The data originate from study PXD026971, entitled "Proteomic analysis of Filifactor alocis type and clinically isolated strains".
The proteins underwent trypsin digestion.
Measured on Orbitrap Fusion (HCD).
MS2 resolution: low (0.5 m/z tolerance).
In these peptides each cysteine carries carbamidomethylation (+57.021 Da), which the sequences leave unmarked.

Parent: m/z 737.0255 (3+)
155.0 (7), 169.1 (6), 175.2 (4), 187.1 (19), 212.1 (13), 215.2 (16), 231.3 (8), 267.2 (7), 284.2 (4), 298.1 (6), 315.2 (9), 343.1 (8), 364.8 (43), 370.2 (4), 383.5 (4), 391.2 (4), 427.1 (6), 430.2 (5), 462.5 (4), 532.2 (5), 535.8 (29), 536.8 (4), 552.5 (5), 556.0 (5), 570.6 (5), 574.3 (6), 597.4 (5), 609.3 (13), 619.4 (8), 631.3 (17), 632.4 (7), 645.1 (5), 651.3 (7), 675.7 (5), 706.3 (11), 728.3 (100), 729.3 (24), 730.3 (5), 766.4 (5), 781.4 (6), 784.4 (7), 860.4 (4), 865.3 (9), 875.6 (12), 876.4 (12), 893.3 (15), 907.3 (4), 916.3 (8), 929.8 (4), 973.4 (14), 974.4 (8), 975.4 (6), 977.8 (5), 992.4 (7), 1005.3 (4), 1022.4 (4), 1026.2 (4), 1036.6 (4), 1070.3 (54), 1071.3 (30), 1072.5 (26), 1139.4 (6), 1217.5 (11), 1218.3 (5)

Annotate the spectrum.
{"175.2": "y1 +R", "574.3": "y5", "631.3": "y6 +G", "728.3": "y7 +P", "364.8": "y7^2", "430.2": "y8^2 +M", "916.3": "y9 +G", "973.4": "y10 +G", "1070.3": "y11 +P", "535.8": "y11^2", "1217.5": "y12 +F", "609.3": "y12^2", "215.2": "b2 +DV", "893.3": "b8", "992.4": "b9 +V", "1139.4": "b10 +F", "675.7": "b13^2 +PGG", "706.3": "y14-H2O^2", "298.1": "b3-H2O", "427.1": "b4-H2O", "187.1": "a2", "865.3": "a8", "632.4": "y6 iso1", "729.3": "y7 iso1", "1071.3": "y11 iso1", "1218.3": "y12 iso1"}

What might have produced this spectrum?
1. DVTEYDGIVFPGGMPGATNLR (0.99)

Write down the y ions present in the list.
y1, y5, y6, y7, y8, y9, y10, y11 and y12.

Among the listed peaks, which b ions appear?
b2, b8, b9, b10 and b13.